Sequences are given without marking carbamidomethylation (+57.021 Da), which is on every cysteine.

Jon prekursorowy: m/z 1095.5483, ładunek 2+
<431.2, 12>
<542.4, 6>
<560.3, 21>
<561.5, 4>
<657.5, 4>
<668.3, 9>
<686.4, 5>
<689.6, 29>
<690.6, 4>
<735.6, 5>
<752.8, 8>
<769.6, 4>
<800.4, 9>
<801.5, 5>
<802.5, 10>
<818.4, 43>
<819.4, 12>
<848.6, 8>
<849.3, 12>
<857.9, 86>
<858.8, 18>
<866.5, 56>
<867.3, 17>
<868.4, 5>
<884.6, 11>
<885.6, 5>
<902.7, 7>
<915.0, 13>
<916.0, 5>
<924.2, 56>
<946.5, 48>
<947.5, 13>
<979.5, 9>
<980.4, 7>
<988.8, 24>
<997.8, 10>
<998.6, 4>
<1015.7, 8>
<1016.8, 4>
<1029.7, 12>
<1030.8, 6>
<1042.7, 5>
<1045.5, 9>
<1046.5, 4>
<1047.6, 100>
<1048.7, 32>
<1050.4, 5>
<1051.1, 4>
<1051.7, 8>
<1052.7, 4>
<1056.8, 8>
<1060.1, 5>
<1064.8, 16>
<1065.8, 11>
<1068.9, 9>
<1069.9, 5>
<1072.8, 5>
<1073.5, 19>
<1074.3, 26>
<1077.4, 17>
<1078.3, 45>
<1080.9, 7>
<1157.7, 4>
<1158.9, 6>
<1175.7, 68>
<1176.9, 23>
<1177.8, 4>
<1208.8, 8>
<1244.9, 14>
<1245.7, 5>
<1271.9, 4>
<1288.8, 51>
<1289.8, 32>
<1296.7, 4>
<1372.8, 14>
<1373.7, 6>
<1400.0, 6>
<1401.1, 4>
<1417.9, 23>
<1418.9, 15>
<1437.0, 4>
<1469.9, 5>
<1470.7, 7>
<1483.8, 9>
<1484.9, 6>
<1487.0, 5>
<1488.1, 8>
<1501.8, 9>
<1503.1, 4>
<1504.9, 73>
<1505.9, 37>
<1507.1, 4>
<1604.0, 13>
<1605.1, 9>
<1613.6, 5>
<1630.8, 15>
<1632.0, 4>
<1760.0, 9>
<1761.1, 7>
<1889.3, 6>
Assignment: TLEDQVSELKTKEEEQQR
Confidence in the match: 99%
Chemical formula: C90H152N26O37
Explained intensity: 63%
Backbone bonds with an ion: 14 of 17
From protein: Myosin-1 (Myh1, Q5SX40)
Assigned peaks:
431.2 y3 or a4
542.4 y4-H2O
560.3 y4
561.5 y4 13C
668.3 b6-H2O
686.4 b6
689.6 y5
690.6 y5 13C
800.4 y6-H2O
801.5 y6-H2O 13C
802.5 y13++
818.4 y6
819.4 y6 13C
866.5 y14++
884.6 b8-H2O
915.0 y15-H2O++
924.2 y15++
946.5 y7
947.5 y7 13C
988.8 y16++
1015.7 b9
1016.8 b9 13C
1047.6 y8
1048.7 y8 13C
1157.7 y9-H2O
1175.7 y9
1176.9 y9 13C
1288.8 y10
1289.8 y10 13C
1372.8 b12
1373.7 b12 13C
1417.9 y11
1418.9 y11 13C
1483.8 b13-H2O
1501.8 b13
1504.9 y12
1505.9 y12 13C
1604.0 y13
1605.1 y13 13C
1630.8 b14
1632.0 b14 13C
1760.0 b15
1761.1 b15 13C

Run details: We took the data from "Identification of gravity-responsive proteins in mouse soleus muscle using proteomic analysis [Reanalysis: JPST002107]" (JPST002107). The sample was prepared from Mus musculus. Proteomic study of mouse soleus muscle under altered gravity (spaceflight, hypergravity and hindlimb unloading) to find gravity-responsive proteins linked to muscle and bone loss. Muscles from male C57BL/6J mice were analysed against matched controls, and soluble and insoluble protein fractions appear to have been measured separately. Sample conditions: strain: C57BL/6J; material: soleus muscle; treatment: hindlimb unloading. The protease here was trypsin. Acquisition was done on LTQ Orbitrap Elite. Expect fragment mass errors of up to 0.5 m/z.